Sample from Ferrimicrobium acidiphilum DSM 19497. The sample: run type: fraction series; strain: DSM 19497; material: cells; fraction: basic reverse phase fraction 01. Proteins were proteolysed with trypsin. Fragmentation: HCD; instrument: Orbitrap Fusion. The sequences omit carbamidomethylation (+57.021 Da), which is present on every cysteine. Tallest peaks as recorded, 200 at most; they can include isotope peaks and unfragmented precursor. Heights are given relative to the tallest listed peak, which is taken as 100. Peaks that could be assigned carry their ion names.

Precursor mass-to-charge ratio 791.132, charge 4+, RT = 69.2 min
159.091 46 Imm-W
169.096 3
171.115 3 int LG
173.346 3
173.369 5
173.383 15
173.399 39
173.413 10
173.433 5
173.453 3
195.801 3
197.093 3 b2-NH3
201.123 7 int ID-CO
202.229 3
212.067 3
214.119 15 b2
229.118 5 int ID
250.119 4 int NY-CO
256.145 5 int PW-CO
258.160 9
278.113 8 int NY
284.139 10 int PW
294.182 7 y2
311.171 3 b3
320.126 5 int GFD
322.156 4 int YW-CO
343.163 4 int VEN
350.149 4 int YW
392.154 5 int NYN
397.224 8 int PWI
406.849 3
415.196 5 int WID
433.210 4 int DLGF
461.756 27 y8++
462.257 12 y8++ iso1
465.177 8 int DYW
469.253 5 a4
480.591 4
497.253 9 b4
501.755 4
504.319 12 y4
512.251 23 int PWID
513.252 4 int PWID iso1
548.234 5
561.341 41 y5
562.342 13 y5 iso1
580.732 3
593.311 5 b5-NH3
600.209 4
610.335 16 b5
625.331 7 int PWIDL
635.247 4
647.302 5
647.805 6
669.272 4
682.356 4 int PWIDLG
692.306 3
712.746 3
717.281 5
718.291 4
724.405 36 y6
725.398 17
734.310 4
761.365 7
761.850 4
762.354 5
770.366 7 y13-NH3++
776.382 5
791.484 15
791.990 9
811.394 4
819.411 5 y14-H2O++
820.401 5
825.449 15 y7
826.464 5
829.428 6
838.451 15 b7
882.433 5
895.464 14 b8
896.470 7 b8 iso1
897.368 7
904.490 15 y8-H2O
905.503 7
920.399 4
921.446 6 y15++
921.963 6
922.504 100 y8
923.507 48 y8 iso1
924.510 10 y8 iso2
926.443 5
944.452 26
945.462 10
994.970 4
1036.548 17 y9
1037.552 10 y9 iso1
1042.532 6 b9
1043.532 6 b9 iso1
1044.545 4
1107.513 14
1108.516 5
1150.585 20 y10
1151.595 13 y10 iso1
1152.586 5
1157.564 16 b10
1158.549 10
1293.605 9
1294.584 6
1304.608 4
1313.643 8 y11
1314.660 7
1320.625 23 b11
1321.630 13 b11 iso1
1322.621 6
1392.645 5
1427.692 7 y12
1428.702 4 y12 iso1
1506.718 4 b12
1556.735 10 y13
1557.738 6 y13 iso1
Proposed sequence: VNPWIDLGFDYWVENYNNPTYGPLFK, probability 0.99
Modifications: none | Chemical formula: C153H205N33O41 | Theoretical neutral mass: 3160.4971 Da | Intensity explained: 67% | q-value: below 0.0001 | Taxon: Ferrimicrobium acidiphilum | Precursor neutral mass: 3160.499 Da | Order taken from the database: V1-N2, D6-L7, P23-L24, F25-K26